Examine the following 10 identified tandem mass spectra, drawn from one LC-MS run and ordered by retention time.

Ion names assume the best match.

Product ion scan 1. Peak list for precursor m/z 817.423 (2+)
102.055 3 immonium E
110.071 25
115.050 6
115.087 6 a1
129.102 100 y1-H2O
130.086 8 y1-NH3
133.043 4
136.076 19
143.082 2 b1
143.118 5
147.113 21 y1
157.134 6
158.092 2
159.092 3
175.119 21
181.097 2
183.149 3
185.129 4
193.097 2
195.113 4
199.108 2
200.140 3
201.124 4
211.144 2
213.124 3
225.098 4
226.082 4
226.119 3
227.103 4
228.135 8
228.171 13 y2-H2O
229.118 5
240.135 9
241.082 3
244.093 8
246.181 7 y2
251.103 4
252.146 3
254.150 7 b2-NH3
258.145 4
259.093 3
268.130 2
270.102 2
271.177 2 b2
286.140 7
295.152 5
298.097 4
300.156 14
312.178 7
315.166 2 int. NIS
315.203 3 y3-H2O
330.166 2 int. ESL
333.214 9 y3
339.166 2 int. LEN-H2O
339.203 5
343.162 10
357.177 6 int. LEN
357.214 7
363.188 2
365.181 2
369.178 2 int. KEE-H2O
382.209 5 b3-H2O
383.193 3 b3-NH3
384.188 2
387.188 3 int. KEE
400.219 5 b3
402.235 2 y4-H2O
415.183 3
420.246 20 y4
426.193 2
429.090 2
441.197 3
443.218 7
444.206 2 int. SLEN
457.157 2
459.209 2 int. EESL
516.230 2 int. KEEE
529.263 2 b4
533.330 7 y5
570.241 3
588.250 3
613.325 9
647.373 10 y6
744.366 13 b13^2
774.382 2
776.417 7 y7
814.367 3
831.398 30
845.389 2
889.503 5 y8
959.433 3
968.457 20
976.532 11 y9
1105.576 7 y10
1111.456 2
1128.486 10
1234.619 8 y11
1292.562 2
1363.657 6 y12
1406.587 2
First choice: (carb)-VKEEESLENISSVK, 99%
Calculated monoisotopic mass: 1632.8206 Da
Protein's organism: Homo sapiens

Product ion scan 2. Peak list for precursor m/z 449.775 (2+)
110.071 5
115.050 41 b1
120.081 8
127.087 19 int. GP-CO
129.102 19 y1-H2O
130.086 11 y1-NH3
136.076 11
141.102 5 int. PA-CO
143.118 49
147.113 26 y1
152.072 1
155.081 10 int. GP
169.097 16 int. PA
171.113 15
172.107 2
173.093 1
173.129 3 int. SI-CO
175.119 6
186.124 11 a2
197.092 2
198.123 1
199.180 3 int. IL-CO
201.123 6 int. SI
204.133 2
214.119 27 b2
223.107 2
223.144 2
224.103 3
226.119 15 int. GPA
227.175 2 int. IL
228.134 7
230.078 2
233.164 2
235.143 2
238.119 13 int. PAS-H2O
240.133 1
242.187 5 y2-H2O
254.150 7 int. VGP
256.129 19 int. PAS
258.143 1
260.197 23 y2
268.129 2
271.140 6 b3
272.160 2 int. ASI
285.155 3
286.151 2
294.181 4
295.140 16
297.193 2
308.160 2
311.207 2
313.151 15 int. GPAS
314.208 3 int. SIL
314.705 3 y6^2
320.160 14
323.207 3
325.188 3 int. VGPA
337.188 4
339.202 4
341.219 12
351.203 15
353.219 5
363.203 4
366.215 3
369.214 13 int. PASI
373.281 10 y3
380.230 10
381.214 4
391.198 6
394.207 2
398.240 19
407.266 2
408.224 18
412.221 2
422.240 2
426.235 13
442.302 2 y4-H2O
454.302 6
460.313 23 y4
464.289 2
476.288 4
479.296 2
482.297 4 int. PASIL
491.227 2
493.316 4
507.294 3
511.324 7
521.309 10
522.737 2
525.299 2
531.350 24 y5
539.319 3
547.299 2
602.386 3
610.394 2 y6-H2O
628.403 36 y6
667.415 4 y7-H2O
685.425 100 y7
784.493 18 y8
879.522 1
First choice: (carb)-AVGPASILK, 99%
Calculated monoisotopic mass: 897.5284 Da
Protein's organism: Homo sapiens

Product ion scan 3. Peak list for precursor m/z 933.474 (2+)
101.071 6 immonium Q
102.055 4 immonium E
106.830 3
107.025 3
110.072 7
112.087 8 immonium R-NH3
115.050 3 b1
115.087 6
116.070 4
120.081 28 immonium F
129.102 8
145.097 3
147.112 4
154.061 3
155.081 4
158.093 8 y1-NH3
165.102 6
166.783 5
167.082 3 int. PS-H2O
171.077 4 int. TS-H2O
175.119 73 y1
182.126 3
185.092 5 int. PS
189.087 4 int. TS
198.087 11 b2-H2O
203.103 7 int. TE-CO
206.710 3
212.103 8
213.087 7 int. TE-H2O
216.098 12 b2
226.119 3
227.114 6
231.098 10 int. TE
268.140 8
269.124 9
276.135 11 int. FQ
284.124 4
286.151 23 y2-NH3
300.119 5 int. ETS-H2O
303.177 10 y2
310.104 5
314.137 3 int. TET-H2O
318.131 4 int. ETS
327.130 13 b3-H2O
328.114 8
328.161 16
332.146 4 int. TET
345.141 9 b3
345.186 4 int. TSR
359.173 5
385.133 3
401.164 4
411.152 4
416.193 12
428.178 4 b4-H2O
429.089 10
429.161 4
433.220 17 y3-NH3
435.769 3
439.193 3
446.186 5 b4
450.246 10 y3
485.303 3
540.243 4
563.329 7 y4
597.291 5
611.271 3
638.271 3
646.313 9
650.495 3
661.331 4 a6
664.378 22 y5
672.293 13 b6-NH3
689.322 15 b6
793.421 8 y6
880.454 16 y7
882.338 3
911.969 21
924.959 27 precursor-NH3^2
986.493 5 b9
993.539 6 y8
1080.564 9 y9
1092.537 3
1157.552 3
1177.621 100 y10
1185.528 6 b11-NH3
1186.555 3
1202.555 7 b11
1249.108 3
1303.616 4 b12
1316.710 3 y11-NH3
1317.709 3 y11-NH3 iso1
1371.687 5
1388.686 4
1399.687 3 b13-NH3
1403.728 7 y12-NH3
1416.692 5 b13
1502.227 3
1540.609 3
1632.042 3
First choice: (carb)-ATETSRPSLSETLFQR, 99%
Calculated monoisotopic mass: 1864.9279 Da
Protein's organism: Homo sapiens

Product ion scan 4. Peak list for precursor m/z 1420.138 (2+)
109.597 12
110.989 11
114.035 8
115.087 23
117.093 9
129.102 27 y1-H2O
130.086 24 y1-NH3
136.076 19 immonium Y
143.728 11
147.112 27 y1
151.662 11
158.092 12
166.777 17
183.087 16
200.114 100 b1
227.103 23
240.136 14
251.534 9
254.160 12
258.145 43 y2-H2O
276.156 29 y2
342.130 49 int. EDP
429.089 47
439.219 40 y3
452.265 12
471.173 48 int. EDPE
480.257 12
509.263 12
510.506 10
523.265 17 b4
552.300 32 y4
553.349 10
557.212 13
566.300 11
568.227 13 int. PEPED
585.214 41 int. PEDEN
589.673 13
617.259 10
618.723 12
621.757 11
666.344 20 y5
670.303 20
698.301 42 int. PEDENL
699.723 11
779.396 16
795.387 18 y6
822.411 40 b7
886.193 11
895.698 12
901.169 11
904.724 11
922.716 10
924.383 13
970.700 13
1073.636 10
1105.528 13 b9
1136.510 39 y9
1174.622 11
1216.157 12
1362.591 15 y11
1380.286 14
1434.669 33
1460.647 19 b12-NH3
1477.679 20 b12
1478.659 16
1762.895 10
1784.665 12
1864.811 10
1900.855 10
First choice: (carb)-RPPEPTTPWQEDPEPEDENLYEK, 99%
Calculated monoisotopic mass: 2838.2620 Da
Protein's organism: Homo sapiens

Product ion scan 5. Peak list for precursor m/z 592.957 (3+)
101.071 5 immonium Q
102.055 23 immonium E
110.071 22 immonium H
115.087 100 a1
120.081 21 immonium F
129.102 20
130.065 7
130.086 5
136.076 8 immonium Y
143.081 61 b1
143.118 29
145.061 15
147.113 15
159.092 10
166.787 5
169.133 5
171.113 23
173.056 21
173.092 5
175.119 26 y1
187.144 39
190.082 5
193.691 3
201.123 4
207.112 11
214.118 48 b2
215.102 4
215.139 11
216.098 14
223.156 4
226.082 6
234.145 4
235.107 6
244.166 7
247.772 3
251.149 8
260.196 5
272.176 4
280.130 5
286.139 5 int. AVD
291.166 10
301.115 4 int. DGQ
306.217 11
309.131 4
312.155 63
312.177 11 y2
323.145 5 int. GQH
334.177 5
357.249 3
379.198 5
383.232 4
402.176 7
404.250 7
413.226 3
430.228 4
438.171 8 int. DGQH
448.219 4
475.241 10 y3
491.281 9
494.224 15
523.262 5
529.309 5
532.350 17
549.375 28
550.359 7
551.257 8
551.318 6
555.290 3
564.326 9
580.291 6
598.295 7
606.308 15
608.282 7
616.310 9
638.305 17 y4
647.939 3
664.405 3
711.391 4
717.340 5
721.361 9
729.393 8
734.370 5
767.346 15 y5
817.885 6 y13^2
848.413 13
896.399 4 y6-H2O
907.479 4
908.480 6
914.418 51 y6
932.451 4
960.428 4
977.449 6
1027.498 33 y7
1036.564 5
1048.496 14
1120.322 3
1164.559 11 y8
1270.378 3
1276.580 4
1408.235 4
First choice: (carb)-VAVDGQHLFEYYHR, 99%
Calculated monoisotopic mass: 1775.8380 Da
Protein's organism: Homo sapiens

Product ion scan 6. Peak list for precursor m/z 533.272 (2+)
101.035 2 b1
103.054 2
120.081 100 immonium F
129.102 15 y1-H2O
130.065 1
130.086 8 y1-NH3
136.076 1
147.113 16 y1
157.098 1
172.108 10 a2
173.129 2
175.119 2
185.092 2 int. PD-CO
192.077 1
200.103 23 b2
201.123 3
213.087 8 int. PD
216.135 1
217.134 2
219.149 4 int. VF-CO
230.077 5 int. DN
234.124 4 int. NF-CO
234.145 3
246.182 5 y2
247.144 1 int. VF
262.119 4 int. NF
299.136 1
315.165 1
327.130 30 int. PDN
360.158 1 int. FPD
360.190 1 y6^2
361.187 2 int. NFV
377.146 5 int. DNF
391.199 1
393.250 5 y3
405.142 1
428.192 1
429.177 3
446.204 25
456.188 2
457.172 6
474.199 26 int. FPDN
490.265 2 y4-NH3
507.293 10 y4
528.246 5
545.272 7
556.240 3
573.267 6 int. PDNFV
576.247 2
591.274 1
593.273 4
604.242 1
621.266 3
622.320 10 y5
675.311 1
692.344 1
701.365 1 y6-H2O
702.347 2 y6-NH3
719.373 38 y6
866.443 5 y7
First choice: (carb)-GVFPDNFVK, 99%
Calculated monoisotopic mass: 1064.5291 Da
Protein's organism: Homo sapiens

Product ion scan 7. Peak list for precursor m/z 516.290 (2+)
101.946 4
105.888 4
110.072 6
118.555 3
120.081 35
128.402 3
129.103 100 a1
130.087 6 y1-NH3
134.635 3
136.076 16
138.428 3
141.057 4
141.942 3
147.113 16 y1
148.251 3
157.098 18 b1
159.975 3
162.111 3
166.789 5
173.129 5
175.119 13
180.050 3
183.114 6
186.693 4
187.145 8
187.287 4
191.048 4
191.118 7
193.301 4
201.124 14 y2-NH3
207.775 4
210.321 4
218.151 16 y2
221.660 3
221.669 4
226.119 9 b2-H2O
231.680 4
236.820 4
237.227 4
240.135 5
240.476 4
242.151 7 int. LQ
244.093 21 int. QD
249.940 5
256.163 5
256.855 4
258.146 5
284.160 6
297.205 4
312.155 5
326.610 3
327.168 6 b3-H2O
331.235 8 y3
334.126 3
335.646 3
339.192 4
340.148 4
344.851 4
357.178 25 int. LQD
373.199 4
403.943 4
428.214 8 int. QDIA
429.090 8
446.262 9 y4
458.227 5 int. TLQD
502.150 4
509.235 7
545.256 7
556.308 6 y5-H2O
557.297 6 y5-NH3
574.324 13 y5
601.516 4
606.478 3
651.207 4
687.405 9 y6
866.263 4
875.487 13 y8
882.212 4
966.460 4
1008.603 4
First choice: (carb)-LSTLQDIAK, 99%
Calculated monoisotopic mass: 1030.5659 Da
Protein's organism: Homo sapiens

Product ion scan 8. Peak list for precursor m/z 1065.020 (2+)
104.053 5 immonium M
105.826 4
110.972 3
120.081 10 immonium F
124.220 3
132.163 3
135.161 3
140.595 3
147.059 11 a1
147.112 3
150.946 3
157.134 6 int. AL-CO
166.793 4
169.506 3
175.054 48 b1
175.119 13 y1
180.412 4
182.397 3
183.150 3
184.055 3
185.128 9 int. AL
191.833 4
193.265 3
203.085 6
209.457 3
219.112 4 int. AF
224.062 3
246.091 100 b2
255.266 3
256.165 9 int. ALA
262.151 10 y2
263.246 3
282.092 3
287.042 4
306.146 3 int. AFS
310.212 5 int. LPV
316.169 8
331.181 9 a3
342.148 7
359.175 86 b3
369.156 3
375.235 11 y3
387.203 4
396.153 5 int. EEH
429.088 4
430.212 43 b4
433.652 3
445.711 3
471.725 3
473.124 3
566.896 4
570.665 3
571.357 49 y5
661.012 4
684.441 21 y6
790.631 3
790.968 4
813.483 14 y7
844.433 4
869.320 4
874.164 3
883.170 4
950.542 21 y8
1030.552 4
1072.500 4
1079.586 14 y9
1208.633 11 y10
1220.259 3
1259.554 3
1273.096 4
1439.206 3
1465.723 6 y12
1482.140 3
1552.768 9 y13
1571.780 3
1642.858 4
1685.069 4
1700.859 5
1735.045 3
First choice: (carb)-MALAFSEQEEHELPVLSR, 99%
Calculated monoisotopic mass: 2128.0259 Da
Protein's organism: Homo sapiens

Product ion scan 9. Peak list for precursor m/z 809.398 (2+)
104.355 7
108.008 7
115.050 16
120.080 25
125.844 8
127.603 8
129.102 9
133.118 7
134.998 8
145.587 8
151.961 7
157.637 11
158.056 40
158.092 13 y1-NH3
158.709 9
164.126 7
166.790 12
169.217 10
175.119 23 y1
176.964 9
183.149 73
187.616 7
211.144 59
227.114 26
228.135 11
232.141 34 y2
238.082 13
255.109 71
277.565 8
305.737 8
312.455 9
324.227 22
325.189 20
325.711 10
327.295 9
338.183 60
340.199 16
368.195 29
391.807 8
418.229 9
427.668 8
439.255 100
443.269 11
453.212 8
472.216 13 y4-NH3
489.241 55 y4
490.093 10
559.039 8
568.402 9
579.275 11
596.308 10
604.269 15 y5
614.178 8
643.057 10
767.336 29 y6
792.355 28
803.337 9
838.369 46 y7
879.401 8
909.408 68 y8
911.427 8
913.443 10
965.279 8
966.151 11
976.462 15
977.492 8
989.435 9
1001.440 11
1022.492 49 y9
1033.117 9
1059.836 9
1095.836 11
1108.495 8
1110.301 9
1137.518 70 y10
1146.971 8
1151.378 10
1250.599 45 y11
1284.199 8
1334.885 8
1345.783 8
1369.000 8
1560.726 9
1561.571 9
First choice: NPRLDLAAYDQEGR, 99%
Calculated monoisotopic mass: 1616.7907 Da
Protein's organism: Homo sapiens

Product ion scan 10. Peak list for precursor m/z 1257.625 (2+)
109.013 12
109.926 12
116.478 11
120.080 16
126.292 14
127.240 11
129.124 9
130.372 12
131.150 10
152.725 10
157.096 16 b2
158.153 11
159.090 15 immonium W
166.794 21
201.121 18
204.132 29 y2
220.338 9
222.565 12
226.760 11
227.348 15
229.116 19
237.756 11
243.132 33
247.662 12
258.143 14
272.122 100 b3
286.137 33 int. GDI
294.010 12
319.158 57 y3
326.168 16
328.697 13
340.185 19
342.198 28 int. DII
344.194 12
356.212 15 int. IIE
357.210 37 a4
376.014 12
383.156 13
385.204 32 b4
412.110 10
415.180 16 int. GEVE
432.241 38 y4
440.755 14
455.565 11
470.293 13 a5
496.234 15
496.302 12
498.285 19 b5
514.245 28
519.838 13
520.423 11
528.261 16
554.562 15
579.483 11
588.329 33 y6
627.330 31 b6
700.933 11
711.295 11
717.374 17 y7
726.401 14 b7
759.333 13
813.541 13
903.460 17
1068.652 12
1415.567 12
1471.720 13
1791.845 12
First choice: VGDIIEVVGEVEEGWWEGVLN(deam)GK, 99%
Calculated monoisotopic mass: 2513.2326 Da
Protein's organism: Homo sapiens

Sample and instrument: The origin of the sample is Homo sapiens. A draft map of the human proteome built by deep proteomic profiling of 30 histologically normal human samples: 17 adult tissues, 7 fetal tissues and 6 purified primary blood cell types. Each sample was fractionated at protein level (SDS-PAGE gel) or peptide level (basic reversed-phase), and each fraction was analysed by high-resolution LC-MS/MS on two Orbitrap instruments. The sample: clinical group: histologically normal; time: adult; material: CD4+ T cells; extract: basic reversed-phase peptide fractionation; method: basic reversed-phase fractionation, LTQ Orbitrap Velos; fraction: 11. Protein cleavage by trypsin. The spectra were recorded with HCD fragmentation.